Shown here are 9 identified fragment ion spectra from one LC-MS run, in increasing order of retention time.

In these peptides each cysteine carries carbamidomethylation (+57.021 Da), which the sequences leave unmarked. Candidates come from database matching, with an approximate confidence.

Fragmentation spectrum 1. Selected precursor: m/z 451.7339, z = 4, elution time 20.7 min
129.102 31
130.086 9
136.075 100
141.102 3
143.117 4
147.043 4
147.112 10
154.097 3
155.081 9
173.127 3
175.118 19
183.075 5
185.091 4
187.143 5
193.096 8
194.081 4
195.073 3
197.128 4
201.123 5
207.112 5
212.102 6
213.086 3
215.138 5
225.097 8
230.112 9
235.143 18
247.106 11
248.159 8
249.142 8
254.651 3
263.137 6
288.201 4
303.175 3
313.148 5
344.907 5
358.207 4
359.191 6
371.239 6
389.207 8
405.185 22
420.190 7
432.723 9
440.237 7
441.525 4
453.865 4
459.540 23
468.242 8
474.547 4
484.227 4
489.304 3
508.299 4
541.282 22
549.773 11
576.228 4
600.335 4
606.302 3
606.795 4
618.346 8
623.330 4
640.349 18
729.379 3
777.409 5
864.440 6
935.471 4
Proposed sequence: YVTQTLYASHVTHQR
Reliability: 0.99
Precursor neutral mass: 1802.906 Da
Explained peaks: 175.118 y1 | 303.175 y2 | 440.237 y3 | 541.282 y4 | 640.349 y5 | 777.409 y6 | 389.207 y6++ | 864.440 y7 | 432.723 y7++ | 935.471 y8 | 468.242 y8++ | 549.773 y9++ | 263.137 b2 | 235.143 a2 | 173.127 int. VT-CO | 187.143 int. TL-CO | 197.128 int. TL-H2O | 201.123 int. VT | 212.102 int. TQ-H2O | 215.138 int. TL | 225.097 int. SH | 230.112 int. TQ | 136.075 imm(Y)

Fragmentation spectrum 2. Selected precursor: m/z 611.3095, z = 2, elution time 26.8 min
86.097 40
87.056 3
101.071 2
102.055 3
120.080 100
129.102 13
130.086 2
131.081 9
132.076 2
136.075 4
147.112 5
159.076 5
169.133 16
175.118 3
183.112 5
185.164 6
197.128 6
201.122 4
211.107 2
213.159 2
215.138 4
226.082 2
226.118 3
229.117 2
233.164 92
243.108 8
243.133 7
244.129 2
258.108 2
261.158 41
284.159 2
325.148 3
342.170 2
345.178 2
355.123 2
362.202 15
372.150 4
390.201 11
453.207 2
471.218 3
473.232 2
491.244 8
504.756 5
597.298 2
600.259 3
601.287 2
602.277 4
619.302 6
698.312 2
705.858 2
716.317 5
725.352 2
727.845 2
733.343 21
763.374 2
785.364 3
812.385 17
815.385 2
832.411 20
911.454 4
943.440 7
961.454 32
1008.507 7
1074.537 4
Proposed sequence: FLEVNQETNK
Reliability: 0.99
Precursor neutral mass: 1220.604 Da
Explained peaks: 147.112 y1 | 362.202 y3 | 491.244 y4 | 619.302 y5 | 733.343 y6 | 832.411 y7 | 1074.537 y9 | 261.158 b2 | 390.201 b3 | 961.454 b8 | 129.102 y1-H2O | 130.086 y1-NH3 | 244.129 y2-NH3 | 345.178 y3-NH3 | 473.232 y4-H2O | 601.287 y5-H2O | 602.277 y5-NH3 | 716.317 y6-NH3 | 815.385 y7-NH3 | 943.440 b8-H2O | 233.164 a2 | 201.122 int. EV-CO | 211.107 int. EV-H2O | 215.138 int. LE-CO | 229.117 int. EV | 243.108 int. NQ | 243.133 int. LE | 258.108 int. QE | 372.150 int. NQE | 471.218 int. EVNQ | 86.097 imm(L/I) | 87.056 imm(N) | 101.071 imm(Q) | 102.055 imm(E) | 120.080 imm(F)
Probably mixed in: VIPVSGQTYTR (2+, m/z 610.84): 175.118 y1 | 213.159 b2 | 725.352 y6 | 812.385 y7 | 911.454 y8 | 1008.507 y9

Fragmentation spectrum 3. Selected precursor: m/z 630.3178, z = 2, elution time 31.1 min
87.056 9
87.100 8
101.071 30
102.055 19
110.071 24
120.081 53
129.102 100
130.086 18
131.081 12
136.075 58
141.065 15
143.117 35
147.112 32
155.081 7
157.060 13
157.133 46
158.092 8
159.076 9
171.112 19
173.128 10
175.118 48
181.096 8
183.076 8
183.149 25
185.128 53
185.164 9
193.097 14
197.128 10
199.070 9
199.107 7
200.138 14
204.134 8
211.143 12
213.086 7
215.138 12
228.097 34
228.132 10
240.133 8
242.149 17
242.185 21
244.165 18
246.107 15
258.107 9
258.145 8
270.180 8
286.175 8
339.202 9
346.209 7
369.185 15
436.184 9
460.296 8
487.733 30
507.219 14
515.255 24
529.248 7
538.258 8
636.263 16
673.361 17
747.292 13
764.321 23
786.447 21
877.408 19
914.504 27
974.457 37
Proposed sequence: ALTPLQEACEK
Reliability: 0.99
Precursor neutral mass: 1258.621 Da
Explained peaks: 147.112 y1 | 436.184 y3 | 507.219 y4 | 636.263 y5 | 764.321 y6 | 877.408 y7 | 974.457 y8 | 487.733 y8++ | 538.258 y9++ | 185.128 b2 | 286.175 b3 | 129.102 y1-H2O | 130.086 y1-NH3 | 258.145 y2-H2O | 747.292 y6-NH3 | 529.248 y9-H2O++ | 157.133 a2 | 339.202 int. PLQ | 101.071 imm(Q) | 102.055 imm(E)

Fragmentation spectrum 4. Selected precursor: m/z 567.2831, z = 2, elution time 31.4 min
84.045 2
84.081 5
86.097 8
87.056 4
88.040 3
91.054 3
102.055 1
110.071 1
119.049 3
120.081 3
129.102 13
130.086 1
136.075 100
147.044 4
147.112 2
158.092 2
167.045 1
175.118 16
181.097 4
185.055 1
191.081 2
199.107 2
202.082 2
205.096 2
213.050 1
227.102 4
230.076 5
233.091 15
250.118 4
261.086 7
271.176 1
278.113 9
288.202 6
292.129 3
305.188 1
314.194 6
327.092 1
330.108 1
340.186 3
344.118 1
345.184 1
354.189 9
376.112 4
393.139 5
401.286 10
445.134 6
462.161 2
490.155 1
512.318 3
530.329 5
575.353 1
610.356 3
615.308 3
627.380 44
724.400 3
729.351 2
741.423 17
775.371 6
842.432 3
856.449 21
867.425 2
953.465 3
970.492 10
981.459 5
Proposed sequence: YNDNPELLR
Reliability: 0.99
Precursor neutral mass: 1132.552 Da
Explained peaks: 175.118 y1 | 288.202 y2 | 401.286 y3 | 530.329 y4 | 627.380 y5 | 314.194 y5++ | 741.423 y6 | 856.449 y7 | 970.492 y8 | 278.113 b2 | 393.139 b3 | 158.092 y1-NH3 | 271.176 y2-NH3 | 512.318 y4-H2O | 610.356 y5-NH3 | 305.188 y5-H2O++ | 724.400 y6-NH3 | 953.465 y8-NH3 | 261.086 b2-NH3 | 376.112 b3-NH3 | 490.155 b4-NH3 | 250.118 a2 | 199.107 int. PE-CO | 202.082 int. ND-CO | 227.102 int. PE | 230.076 int. ND | 340.186 int. PEL | 344.118 int. NDN | 84.045 imm(E-H2O) | 86.097 imm(L/I) | 87.056 imm(N) | 88.040 imm(D) | 102.055 imm(E) | 136.075 imm(Y)

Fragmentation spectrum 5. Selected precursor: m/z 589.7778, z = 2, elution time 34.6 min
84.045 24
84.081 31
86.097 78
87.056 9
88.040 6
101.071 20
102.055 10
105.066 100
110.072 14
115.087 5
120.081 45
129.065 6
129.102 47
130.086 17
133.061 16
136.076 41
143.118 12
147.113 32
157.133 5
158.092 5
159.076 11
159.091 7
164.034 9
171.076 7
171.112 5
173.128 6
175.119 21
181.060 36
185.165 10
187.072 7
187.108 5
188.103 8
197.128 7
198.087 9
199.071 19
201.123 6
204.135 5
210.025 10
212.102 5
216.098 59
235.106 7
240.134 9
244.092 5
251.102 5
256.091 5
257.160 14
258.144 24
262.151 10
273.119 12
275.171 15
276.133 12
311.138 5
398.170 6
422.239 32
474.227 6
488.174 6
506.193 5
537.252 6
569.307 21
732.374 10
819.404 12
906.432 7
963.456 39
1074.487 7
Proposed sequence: SQGSSYFFQK
Reliability: 0.99
Precursor neutral mass: 1177.541 Da
Explained peaks: 147.113 y1 | 275.171 y2 | 422.239 y3 | 569.307 y4 | 732.374 y5 | 819.404 y6 | 906.432 y7 | 963.456 y8 | 216.098 b2 | 273.119 b3 | 129.102 y1-H2O | 130.086 y1-NH3 | 257.160 y2-H2O | 258.144 y2-NH3 | 1074.487 y9-NH3 | 537.252 y9-H2O++ | 198.087 b2-H2O | 199.071 b2-NH3 | 256.091 b3-NH3 | 188.103 a2 | 251.102 int. SY | 276.133 int. FQ | 311.138 int. YF | 398.170 int. SYF | 84.045 imm(Q-NH3) | 84.081 imm(K-NH3) | 101.071 imm(Q) | 120.081 imm(F) | 136.076 imm(Y)

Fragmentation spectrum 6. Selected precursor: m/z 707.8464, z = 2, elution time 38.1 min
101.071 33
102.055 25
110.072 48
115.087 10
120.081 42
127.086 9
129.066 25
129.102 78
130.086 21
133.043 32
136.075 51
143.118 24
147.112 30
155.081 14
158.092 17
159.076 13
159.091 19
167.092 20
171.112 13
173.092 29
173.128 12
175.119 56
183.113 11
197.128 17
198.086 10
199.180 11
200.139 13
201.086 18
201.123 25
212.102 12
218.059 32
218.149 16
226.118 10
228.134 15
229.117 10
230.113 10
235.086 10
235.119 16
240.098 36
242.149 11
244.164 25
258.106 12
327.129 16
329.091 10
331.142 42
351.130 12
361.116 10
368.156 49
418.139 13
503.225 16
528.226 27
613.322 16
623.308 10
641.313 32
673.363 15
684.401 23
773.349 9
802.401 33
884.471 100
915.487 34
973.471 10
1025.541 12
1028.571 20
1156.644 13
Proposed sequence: AECGLPATEELPK
Reliability: 0.99
Precursor neutral mass: 1413.678 Da
Explained peaks: 147.112 y1 | 244.164 y2 | 884.471 y8 | 201.086 b2 | 361.116 b3 | 418.139 b4 | 129.102 y1-H2O | 130.086 y1-NH3 | 173.092 a2 | 102.055 imm(E) | 133.043 imm(C(cam))

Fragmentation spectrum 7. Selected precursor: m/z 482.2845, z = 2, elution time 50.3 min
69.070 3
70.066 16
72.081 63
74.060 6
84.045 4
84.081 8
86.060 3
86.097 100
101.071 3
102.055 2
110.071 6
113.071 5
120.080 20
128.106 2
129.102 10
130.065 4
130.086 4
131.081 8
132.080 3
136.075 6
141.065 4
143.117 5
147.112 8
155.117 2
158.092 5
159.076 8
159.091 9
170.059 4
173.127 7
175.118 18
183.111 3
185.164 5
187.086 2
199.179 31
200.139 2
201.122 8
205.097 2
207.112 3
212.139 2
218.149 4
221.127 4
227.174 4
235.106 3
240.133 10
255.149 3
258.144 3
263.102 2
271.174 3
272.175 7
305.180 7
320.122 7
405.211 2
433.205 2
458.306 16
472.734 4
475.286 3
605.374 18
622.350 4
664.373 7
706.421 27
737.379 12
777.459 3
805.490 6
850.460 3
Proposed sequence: GTVTFGLLR
Reliability: 0.99
Precursor neutral mass: 962.554 Da
Explained peaks: 175.118 y1 | 458.306 y4 | 605.374 y5 | 706.421 y6 | 805.490 y7 | 159.076 b2 | 258.144 b3 | 158.092 y1-NH3 | 271.174 y2-NH3 | 141.065 b2-H2O | 240.133 b3-H2O | 131.081 a2 | 173.127 int. TV-CO | 183.111 int. TV-H2O | 199.179 int. LL-CO | 201.122 int. TV | 205.097 int. FG | 227.174 int. LL | 405.211 int. VTFG | 72.081 imm(V) | 74.060 imm(T) | 86.097 imm(L/I) | 120.080 imm(F)

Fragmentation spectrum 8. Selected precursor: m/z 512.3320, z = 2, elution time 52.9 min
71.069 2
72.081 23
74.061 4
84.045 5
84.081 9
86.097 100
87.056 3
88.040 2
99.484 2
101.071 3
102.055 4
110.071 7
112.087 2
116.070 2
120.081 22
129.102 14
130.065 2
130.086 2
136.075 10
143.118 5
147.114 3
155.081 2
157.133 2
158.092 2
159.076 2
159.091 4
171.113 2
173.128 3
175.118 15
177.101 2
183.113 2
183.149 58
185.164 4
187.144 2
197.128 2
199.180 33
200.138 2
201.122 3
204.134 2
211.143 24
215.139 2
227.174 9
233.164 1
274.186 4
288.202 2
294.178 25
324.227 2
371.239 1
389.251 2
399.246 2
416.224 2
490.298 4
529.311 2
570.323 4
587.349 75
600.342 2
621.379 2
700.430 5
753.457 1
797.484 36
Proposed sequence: LLPLPTTLR
Reliability: 0.99
Precursor neutral mass: 1022.649 Da
Explained peaks: 175.118 y1 | 288.202 y2 | 389.251 y3 | 490.298 y4 | 587.349 y5 | 294.178 y5++ | 700.430 y6 | 797.484 y7 | 399.246 y7++ | 227.174 b2 | 324.227 b3 | 158.092 y1-NH3 | 371.239 y3-H2O | 570.323 y5-NH3 | 199.180 a2 | 183.149 int. LP-CO | 187.144 int. TL-CO | 197.128 int. TL-H2O | 211.143 int. LP | 215.139 int. TL | 74.061 imm(T) | 86.097 imm(L/I) | 112.087 imm(R-NH3)

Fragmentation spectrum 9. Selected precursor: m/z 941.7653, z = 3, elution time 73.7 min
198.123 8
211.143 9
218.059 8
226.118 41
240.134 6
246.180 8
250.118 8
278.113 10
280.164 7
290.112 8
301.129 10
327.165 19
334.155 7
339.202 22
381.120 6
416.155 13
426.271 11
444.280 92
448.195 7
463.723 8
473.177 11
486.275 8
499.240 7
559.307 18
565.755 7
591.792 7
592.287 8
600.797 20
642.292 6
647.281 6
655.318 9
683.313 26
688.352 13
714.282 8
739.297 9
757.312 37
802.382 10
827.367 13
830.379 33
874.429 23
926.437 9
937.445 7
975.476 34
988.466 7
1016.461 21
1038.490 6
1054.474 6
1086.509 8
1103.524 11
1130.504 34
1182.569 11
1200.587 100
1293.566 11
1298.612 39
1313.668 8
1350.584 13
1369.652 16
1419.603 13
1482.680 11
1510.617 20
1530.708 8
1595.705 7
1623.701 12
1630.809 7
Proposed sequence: DYHGPIFWNYGCLPQTWEDPTVK
Reliability: 0.99
Precursor neutral mass: 2822.274 Da
Explained peaks: 246.180 y2 | 444.280 y4 | 559.307 y5 | 688.352 y6 | 874.429 y7 | 975.476 y8 | 1103.524 y9 | 1200.587 y10 | 600.797 y10++ | 1313.668 y11 | 416.155 b3 | 473.177 b4 | 683.313 b6 | 830.379 b7 | 1016.461 b8 | 1130.504 b9 | 565.755 b9++ | 1293.566 b10 | 647.281 b10++ | 1350.584 b11 | 1510.617 b12 | 1623.701 b13 | 426.271 y4-H2O | 1086.509 y9-NH3 | 1182.569 y10-H2O | 591.792 y10-H2O++ | 592.287 y10-NH3++ | 655.318 a6 | 802.382 a7 | 988.466 a8 | 1595.705 a13 | 198.123 int. PQ-CO | 211.143 int. PI | 218.059 int. GC | 226.118 int. PQ | 250.118 int. NY-CO | 278.113 int. NY | 301.129 int. YH | 327.165 int. PQT | 334.155 int. FW | 339.202 int. LPQ | 381.120 int. YGC | 448.195 int. FWN | 757.312 int. PQTWED

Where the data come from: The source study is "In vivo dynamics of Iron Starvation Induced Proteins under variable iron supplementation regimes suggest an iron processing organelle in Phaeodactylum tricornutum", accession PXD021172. Species of origin: Phaeodactylum tricornutum. Sample conditions: material: cells. The enzyme used for digestion was trypsin. Data were collected on Q Exactive Plus.